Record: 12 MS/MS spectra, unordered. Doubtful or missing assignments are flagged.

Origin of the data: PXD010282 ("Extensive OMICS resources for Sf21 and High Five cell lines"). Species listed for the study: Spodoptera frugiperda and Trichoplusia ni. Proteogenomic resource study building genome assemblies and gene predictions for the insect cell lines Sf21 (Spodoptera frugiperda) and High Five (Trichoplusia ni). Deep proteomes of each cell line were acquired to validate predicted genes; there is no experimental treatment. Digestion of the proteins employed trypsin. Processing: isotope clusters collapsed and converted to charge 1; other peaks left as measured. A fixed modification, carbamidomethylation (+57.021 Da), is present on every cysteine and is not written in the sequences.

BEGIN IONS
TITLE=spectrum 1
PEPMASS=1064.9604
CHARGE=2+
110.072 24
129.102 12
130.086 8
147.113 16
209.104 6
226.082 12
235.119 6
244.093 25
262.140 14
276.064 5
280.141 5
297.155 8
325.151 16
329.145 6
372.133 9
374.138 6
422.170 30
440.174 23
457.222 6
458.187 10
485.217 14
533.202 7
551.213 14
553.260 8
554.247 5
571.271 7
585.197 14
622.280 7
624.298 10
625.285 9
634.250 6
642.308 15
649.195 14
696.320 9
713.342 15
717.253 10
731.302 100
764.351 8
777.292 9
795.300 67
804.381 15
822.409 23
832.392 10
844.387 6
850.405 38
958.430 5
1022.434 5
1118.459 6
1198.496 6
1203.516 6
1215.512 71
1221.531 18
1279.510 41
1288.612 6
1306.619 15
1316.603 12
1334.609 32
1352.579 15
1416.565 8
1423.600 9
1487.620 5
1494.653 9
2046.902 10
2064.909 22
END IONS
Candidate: ENVDLAAHPCNIPM[Oxidation]ECDK
Match confidence: 99%
Calculated monoisotopic mass: 2127.9024 Da; Bond coverage: 13 of 17
Interpreted peaks:
ion	m/z
imm H	110.072
y(1)-H2O	129.102
y(1)-NH3	130.086
y(1)	147.113
internal-AH	209.104
b(2)-H2O	226.082
internal-HP	235.119
b(2)	244.093
y(2)	262.140
internal-CD	276.064
internal-AAH	280.141
b(3)-H2O	325.151
internal-NVD	329.145
internal-PCN	372.133
internal-PM[Oxidation]E	374.138
y(3)	422.170
b(4)-H2O	440.174
b(4)	458.187
internal-PCNI	485.217
y(4)-H2O	533.202
y(4)	551.213
b(5)-H2O	553.260
b(10)^2	554.247
b(5)	571.271
b(6)-H2O	624.298
b(6)-NH3	625.285
y(5)-CH4SO	634.250
b(6)	642.308
internal-PM[Oxidation]ECD	649.195
b(7)-NH3	696.320
b(7)	713.342
y(6)-CH4SO	731.302
y(6)-H2O	777.292
y(6)	795.300
a(8)	822.409
b(8)-H2O	832.392
y(7)-CH4SO	844.387
b(8)	850.405
y(8)-CH4SO	958.430
y(8)	1022.434
y(9)-CH4SO	1118.459
b(11)-H2O	1203.516
y(10)-CH4SO	1215.512
b(11)	1221.531
y(10)	1279.510
a(12)	1306.619
b(12)-H2O	1316.603
b(12)	1334.609
y(11)-CH4SO	1352.579
y(11)	1416.565
y(12)-CH4SO	1423.600
y(13)-CH4SO	1494.653

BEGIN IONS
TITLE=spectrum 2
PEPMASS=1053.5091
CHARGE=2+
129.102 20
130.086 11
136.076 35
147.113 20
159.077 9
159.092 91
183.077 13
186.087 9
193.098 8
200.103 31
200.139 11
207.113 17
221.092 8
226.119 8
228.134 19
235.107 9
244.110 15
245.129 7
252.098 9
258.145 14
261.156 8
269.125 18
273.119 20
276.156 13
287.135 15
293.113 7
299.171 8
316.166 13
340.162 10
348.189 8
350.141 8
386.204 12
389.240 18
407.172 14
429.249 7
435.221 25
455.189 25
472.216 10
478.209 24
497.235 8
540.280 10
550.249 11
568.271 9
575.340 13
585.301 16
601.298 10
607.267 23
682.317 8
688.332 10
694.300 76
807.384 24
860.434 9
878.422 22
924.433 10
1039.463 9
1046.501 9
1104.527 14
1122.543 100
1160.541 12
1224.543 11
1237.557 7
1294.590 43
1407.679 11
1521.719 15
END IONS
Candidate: AQSANINIGDPFAISGDSSNK
Match confidence: 99%
Calculated monoisotopic mass: 2105.0025 Da; Bond coverage: 16 of 20; Protein: SFRICE_020180 (SFRICE_020180, A0A2H1VUG3); Organism: Spodoptera frugiperda
Interpreted peaks:
ion	m/z
y(1)-H2O	129.102
y(1)-NH3	130.086
y(1)	147.113
internal-SA	159.077
b(2)-NH3	183.077
internal-AN	186.087
b(2)	200.103
internal-NI-CO	200.139
internal-NI	228.134
internal-PF	245.129
internal-ISG	258.145
y(2)	261.156
b(3)-H2O	269.125
internal-SAN	273.119
b(3)	287.135
internal-ANI	299.171
internal-PFA	316.166
b(4)-H2O	340.162
y(3)	348.189
internal-SANI	386.204
internal-PFAI	429.249
y(4)	435.221
b(5)-NH3	455.189
b(5)	472.216
y(5)	550.249
b(6)-NH3	568.271
b(6)	585.301
y(6)	607.267
b(7)-NH3	682.317
y(7)	694.300
y(8)	807.384
y(9)	878.422
y(11)-H2O	1104.527
y(11)	1122.543
y(13)	1294.590
y(14)	1407.679
y(15)	1521.719

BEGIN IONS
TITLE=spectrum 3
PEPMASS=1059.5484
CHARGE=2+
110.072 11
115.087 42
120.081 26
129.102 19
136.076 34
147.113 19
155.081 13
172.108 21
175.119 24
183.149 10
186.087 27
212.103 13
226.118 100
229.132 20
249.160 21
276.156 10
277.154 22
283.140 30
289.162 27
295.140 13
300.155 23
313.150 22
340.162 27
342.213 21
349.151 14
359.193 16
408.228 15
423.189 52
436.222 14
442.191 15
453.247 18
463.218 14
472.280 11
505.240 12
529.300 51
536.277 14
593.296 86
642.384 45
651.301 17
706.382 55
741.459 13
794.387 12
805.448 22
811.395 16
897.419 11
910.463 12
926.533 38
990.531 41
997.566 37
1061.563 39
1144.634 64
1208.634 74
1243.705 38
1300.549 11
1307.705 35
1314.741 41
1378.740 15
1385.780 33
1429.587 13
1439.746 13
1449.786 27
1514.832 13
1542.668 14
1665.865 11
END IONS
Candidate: LGGPQSEAAVFAGQVLGLM[Oxidation]EK
Match confidence: 99%
Calculated monoisotopic mass: 2117.0827 Da; Bond coverage: 14 of 20
Interpreted peaks:
ion	m/z
imm F	120.081
y(1)-H2O	129.102
y(1)	147.113
internal-GGP	212.103
y(2)	276.156
internal-GPQ	283.140
internal-PQS-H2O	295.140
internal-PQS	313.150
internal-GGPQ	340.162
y(3)-CH4SO	359.193
y(3)	423.189
b(5)-NH3	436.222
internal-PQSE	442.191
b(5)	453.247
y(4)-CH4SO	472.280
y(5)-CH4SO	529.300
y(4)	536.277
y(5)	593.296
y(6)-CH4SO	642.384
y(6)	706.382
y(7)-CH4SO	741.459
y(7)	805.448
b(9)	811.395
b(10)	910.463
y(9)-CH4SO	926.533
y(9)	990.531
y(10)-CH4SO	997.566
y(10)	1061.563
y(11)-CH4SO	1144.634
y(11)	1208.634
y(12)-CH4SO	1243.705
y(12)	1307.705
y(13)-CH4SO	1314.741
y(13)	1378.740
y(14)-CH4SO	1385.780
y(14)	1449.786
y(15)-CH4SO	1514.832
y(16)	1665.865

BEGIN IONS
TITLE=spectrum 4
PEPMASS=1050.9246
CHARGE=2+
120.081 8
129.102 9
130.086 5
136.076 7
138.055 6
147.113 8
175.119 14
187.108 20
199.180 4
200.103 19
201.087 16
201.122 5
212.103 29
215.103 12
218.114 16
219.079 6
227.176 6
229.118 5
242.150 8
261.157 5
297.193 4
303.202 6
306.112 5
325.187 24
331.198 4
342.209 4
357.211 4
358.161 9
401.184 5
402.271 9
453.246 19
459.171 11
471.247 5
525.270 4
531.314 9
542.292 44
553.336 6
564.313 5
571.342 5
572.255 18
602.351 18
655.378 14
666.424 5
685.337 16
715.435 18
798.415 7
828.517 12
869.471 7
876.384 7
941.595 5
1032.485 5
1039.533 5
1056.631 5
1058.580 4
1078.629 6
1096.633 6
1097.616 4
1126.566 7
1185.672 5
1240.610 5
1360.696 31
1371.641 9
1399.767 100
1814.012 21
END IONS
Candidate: no confident match

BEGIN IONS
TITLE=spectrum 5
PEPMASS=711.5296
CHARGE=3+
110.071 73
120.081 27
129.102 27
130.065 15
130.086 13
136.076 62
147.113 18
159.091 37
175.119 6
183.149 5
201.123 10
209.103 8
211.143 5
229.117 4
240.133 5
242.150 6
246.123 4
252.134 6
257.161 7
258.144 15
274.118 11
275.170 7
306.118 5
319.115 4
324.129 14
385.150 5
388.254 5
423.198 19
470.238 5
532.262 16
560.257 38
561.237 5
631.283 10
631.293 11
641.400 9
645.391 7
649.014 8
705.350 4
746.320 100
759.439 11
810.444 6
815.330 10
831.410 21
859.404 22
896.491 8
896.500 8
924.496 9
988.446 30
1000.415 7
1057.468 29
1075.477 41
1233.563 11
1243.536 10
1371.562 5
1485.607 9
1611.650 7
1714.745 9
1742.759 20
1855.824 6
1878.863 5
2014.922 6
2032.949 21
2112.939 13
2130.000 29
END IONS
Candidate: unassigned

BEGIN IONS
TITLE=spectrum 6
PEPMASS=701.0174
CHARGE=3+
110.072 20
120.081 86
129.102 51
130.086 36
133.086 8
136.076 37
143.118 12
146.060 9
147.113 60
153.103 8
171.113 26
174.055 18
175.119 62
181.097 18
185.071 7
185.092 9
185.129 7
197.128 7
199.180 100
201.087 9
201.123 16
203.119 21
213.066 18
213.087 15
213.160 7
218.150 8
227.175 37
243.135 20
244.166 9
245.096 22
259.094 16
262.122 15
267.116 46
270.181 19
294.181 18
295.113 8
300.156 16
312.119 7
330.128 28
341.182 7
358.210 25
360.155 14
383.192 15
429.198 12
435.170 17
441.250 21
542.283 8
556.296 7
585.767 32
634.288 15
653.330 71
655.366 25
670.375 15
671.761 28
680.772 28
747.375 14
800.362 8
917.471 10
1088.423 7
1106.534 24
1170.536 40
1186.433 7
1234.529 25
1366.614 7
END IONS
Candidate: unidentified

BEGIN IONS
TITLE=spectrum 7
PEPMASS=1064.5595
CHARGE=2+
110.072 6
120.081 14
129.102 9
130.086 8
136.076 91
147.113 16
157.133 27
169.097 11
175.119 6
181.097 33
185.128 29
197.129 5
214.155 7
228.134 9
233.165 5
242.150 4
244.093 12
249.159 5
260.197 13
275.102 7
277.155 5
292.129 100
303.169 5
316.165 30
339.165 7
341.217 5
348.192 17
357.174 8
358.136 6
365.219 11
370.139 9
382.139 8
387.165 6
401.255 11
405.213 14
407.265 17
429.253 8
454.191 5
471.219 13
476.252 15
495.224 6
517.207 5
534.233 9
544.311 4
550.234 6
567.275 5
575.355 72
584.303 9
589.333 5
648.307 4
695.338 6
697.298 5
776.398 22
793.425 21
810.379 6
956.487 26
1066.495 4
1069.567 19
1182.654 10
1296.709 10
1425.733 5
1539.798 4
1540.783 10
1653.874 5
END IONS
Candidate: unknown

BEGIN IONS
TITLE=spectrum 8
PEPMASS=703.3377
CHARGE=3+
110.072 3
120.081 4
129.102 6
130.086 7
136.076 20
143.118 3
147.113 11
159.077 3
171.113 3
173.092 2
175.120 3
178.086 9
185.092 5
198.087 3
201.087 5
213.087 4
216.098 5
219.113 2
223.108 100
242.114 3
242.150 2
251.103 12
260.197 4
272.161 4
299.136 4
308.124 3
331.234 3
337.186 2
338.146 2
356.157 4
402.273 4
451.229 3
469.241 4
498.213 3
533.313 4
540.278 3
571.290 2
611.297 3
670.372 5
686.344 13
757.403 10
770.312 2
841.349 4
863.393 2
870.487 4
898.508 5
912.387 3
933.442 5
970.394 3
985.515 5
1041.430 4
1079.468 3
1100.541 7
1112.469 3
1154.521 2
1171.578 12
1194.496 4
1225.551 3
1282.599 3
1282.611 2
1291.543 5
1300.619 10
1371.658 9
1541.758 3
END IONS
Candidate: unknown

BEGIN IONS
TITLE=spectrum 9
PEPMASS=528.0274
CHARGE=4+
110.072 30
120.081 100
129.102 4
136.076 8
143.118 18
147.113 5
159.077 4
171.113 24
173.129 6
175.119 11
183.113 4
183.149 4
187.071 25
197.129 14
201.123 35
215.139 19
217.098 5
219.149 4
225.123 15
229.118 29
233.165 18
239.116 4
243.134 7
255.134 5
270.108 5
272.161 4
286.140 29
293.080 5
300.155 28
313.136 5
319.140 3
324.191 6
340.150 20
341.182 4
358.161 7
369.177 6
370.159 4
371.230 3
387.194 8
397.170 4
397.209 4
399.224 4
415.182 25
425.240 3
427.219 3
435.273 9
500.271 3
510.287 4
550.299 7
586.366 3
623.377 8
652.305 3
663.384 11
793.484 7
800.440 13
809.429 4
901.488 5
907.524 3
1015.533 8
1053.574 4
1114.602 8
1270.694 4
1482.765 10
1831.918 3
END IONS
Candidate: FLQTHPDGVVNTHLDFLR
Match confidence: 99%
Calculated monoisotopic mass: 2108.0803 Da; Bond coverage: 10 of 17
Interpreted peaks:
ion	m/z
imm H	110.072
imm F	120.081
y(1)	175.119
a(2)	233.165
internal-PDG	270.108
internal-PDGV	369.177
y(3)	435.273
y(4)	550.299
y(5)	663.384
y(6)	800.440
y(7)	901.488
y(8)	1015.533
y(9)	1114.602
y(11)	1270.694
y(13)	1482.765
y(16)-NH3	1831.918

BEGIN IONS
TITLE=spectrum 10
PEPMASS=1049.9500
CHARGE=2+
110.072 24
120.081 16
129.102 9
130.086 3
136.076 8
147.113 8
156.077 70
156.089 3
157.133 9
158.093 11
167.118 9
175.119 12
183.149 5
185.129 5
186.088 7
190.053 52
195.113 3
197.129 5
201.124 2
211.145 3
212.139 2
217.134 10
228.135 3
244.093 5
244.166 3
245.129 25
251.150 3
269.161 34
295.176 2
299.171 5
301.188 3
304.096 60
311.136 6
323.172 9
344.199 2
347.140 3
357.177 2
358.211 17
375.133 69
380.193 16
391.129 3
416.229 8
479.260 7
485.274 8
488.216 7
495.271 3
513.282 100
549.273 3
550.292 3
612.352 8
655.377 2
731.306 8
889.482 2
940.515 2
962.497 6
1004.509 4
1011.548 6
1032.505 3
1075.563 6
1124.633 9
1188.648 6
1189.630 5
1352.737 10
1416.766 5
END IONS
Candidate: unassigned

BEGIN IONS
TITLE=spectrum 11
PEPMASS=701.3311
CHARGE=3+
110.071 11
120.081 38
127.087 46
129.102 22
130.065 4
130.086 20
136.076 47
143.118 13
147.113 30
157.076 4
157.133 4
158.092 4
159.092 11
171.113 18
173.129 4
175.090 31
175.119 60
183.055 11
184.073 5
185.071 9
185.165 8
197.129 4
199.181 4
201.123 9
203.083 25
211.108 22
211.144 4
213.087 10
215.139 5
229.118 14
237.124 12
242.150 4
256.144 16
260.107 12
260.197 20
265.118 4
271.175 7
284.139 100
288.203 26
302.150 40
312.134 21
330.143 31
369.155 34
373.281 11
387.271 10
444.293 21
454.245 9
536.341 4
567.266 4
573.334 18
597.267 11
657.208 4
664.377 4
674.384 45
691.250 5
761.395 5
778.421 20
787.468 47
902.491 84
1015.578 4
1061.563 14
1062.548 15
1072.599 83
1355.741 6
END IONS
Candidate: no reliable match

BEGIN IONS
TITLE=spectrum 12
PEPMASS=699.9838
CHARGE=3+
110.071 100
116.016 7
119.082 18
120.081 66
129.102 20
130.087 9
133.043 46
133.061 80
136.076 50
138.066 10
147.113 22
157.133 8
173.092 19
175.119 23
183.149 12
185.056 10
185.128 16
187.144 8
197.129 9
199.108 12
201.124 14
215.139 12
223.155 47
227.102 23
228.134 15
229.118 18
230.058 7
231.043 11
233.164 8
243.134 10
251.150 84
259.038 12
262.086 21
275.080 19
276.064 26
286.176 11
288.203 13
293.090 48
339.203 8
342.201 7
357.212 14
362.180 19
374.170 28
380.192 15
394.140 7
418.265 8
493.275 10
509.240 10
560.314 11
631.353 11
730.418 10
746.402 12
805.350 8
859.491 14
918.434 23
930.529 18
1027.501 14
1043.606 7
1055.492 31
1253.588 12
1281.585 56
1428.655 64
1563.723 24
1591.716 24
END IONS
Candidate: no confident match